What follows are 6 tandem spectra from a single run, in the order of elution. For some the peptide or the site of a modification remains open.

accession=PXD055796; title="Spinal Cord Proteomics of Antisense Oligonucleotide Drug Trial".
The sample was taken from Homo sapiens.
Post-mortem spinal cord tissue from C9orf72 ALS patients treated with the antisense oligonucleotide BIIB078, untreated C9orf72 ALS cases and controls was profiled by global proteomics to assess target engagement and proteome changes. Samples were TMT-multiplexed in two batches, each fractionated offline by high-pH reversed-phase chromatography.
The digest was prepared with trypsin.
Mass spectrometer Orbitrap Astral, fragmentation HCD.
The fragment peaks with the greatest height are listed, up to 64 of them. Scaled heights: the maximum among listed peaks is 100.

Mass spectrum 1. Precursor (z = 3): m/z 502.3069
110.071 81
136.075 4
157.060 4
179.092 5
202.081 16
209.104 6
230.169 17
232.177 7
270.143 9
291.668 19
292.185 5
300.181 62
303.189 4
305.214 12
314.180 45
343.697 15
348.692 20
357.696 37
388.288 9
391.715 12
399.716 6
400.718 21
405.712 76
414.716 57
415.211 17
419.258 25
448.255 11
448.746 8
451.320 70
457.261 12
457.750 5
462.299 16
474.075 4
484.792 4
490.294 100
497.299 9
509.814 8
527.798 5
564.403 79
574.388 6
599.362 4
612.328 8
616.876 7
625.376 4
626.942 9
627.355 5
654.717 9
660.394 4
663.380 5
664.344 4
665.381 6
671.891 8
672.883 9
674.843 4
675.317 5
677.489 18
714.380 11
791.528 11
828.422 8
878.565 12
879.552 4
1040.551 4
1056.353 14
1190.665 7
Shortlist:
1) (+304.21)-NAHSNILK(+304.21) (prob. 99%)
Fragment matches: 110.071 (imm. H), 202.081 (internal-SN), 209.104 (internal-AH), 305.214 (whole tag), 314.180 (b3 2+), 348.692 (b4-H2O 2+), 357.696 (b4 2+), 405.712 (b5-H2O 2+), 414.716 (b5 2+), 419.258 (b1), 451.320 (y1), 462.299 (a2), 490.294 (b2), 527.798 (b7 2+), 564.403 (y2), 599.362 (a3), 627.355 (b3), 677.489 (y3), 714.380 (b4), 791.528 (y4), 828.422 (b5), 878.565 (y5)

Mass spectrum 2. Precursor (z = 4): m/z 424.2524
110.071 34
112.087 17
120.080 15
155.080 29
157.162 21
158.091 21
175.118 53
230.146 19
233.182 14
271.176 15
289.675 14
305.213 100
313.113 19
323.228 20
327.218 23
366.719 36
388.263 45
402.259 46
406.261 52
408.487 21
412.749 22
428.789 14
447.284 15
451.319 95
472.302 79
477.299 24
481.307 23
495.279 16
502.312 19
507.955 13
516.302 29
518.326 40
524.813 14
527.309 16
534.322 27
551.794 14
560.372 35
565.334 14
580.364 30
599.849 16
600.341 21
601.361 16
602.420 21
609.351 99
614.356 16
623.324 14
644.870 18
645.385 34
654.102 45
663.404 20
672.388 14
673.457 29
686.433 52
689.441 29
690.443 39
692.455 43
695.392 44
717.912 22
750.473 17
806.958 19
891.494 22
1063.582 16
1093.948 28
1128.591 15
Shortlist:
1) (+304.21)-TAGLRPMET(-18.01)K(+304.21) (prob. 65%)
2) (+304.21)-TAGLRPME(-18.01)TK(+304.21) (prob. 25%)
The doubt is over which residue is modified.
Fragment matches, taking the likeliest candidate: 112.087 (imm. R-NH3), 305.213 (whole tag), 402.259 (b5 2+), 406.261 (b1), 451.319 (y1), 477.299 (b2), 516.302 (b7 2+), 534.322 (b3), 565.334 (parent 3+), 600.341 (y8-H2O 2+), 609.351 (y8 2+), 644.870 (y9 2+), 645.385 (y3-H2O), 663.404 (y3), 891.494 (y5)

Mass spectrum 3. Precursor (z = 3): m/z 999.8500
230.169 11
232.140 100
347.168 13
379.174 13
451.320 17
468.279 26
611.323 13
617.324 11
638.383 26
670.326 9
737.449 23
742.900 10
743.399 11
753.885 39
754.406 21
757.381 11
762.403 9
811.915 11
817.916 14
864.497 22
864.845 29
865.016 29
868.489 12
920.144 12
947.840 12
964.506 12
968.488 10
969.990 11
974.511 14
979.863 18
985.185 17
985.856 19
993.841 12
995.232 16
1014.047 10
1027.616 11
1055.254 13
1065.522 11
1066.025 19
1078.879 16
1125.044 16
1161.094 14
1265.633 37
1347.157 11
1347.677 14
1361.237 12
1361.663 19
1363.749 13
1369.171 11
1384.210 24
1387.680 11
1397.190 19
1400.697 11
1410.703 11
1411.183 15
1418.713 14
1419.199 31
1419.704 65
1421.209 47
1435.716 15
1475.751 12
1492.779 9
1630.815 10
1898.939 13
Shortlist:
1) (+304.21)-YVAVMPPHIGDQPLTGAYTVTLDGR with a sodium ion in place of a proton (+21.982 Da); the site is not settled (prob. 40%)
Fragment matches: 232.140 (y2), 347.168 (y3), 468.279 (b1), 638.383 (b3), 737.449 (b4), 743.399 (y7-H2O), 753.885 (b11 2+), 817.916 (b12 2+), 868.489 (b5), 964.506 (b15-H2O 2+), 968.488 (y18 2+), 993.841 (parent-H2O 3+), 1065.522 (y20 2+), 1066.025 (y20 2+ isotope), 1161.094 (b19-NH3 2+), 1265.633 (y24 2+)

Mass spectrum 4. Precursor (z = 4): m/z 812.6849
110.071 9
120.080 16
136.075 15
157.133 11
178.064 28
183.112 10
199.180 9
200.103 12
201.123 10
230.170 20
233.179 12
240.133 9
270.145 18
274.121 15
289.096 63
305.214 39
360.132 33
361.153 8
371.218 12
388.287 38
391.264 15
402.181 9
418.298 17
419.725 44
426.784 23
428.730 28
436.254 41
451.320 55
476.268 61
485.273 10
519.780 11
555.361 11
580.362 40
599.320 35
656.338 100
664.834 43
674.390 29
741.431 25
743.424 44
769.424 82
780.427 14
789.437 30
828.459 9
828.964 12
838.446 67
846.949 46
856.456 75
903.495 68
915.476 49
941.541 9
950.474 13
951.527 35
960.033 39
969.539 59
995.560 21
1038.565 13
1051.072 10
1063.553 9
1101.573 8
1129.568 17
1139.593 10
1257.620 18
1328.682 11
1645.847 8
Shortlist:
1) (+304.21)-MYGISLC(+57.02)QAILDETK(+304.21)GDYEK(+304.21) isolated at M+1 (prob. 99%)
Fragment matches: 136.075 (imm. Y), 183.112 (internal-IS-H2O), 200.103 (internal-QA), 201.123 (internal-IS), 274.121 (internal-LC(+57.02)), 289.096 (internal-C(+57.02)Q), 305.214 (whole tag), 360.132 (internal-C(+57.02)QA), 361.153 (internal-SLC(+57.02)), 402.181 (internal-LC(+57.02)Q), 436.254 (b1), 451.320 (y1), 580.362 (y2), 599.320 (b2), 656.338 (b3), 674.390 (y6 2+), 741.431 (a4), 743.424 (y3), 769.424 (b4), 780.427 (y8-H2O 2+), 789.437 (y8 2+), 828.459 (a5), 838.446 (b5-H2O), 846.949 (y9 2+), 856.456 (b5), 903.495 (y10 2+), 915.476 (y5), 941.541 (a6), 951.527 (b6-H2O), 960.033 (y11 2+), 969.539 (b6), 995.560 (y12 2+), 1051.072 (y13-NH3 2+), 1101.573 (a7), 1129.568 (b7), 1139.593 (y14 2+), 1257.620 (b8)

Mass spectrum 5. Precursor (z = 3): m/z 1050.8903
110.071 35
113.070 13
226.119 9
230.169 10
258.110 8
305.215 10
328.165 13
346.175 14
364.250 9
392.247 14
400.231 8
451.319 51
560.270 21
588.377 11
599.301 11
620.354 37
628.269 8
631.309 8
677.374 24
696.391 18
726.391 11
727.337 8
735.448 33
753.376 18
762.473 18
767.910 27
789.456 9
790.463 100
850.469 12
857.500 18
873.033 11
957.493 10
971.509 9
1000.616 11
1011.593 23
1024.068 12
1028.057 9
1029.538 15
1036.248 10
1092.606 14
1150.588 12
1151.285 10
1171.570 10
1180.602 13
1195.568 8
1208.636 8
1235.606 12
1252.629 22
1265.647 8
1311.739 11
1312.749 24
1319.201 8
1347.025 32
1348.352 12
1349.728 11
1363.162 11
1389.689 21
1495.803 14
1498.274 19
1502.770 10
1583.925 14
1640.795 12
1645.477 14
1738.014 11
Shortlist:
1) (+304.21)-SLDGIPFTVDAGGLIHC(+57.02)IEDFHK(+304.21) isolated at M+1 (prob. 99%)
Fragment matches: 110.071 (imm. H), 305.215 (whole tag), 328.165 (internal-PFT-H2O), 346.175 (internal-PFT), 364.250 (a1), 392.247 (b1), 451.319 (y1), 560.270 (internal-PFTVD), 588.377 (y2), 620.354 (b3), 631.309 (internal-PFTVDA), 677.374 (b4), 735.448 (y3), 790.463 (b5), 850.469 (y4), 1029.538 (b17 2+), 1092.606 (y6), 1150.588 (b19 2+), 1180.602 (y18 2+), 1235.606 (y7-NH3), 1252.629 (y7), 1265.647 (y20 2+), 1349.728 (b10), 1389.689 (y8), 1502.770 (y9)

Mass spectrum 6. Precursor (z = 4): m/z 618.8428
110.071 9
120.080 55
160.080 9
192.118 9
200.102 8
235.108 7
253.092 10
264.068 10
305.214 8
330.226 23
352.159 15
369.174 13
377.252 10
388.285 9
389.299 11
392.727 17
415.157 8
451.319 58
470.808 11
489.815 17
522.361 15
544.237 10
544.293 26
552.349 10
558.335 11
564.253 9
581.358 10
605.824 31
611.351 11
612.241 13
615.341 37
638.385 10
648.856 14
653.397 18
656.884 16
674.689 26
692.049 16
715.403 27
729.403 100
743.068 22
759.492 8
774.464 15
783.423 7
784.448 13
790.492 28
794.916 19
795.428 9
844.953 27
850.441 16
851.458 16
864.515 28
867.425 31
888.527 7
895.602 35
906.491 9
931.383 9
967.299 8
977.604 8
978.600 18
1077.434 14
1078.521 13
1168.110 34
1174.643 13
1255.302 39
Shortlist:
1) (+304.21)-YIPSVLHDVEMVFDAK(+304.21) isolated at M+1 (prob. 99%)
Fragment matches: 110.071 (imm. H), 120.080 (imm. F), 305.214 (whole tag), 352.159 (internal-HDV), 392.727 (y4 2+), 451.319 (y1), 522.361 (y2), 581.358 (b2), 615.341 (b8 2+), 729.403 (b10 2+), 784.448 (y4), 794.916 (b11 2+), 795.428 (y11-H2O 2+), 844.953 (y12-H2O 2+), 864.515 (b5), 977.604 (b6), 978.600 (b6 isotope)